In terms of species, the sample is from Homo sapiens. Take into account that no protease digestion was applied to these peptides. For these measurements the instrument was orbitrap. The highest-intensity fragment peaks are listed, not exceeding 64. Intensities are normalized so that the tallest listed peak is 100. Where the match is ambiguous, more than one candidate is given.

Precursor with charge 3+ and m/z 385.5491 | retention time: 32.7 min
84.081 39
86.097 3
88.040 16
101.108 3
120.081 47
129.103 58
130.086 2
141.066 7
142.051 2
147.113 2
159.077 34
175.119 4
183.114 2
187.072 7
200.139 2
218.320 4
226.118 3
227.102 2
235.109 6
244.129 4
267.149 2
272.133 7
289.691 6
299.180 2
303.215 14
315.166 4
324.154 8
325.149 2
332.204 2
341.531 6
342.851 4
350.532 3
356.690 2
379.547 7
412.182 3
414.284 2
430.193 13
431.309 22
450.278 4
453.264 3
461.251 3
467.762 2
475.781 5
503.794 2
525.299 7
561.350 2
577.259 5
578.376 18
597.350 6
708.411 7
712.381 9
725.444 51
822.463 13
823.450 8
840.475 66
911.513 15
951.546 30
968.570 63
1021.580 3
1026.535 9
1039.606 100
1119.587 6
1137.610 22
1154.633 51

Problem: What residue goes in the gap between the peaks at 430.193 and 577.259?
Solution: The observed gap, 147.066, agrees with the residue mass of phenylalanine (F), 147.068.

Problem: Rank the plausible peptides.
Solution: DAKDFFKRK - firm

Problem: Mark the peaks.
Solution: {"imm K-17": 84.08, "a1": 88.04, "imm K": 101.11, "imm F": 120.08, "y1-18": 129.10, "y1-17": 130.09, "y1": 147.11, "a2": 159.08, "b2": 187.07, "int(AK)": 200.14, "int(KD)": 244.13, "y4^2+": 289.69, "y2": 303.22, "b3": 315.17, "precursor-18^3+": 379.55, "b4-18": 412.18, "y3-17": 414.28, "b4": 430.19, "y3": 431.31, "y7-18^2+": 475.78, "y4-17": 561.35, "b5": 577.26, "y4": 578.38, "y5-17": 708.41, "y5": 725.44, "y6-18": 822.46, "y6-17": 823.45, "y6": 840.48, "y7-17": 951.55, "y7": 968.57, "y8-18": 1021.58, "y8": 1039.61, "precursor": 1154.63}

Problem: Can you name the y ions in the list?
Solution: y1, y2, y3, y4, y5, y6, y7 and y8.

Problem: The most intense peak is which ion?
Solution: The peak at m/z 1039.606 belongs to y8, i.e. the last 8 residues (AKDFFKRK), charge 1+.

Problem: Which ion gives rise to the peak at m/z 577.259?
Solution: You are looking at b5 at m/z 577.259, which corresponds to the first 5 residues (DAKDF), charge 1+.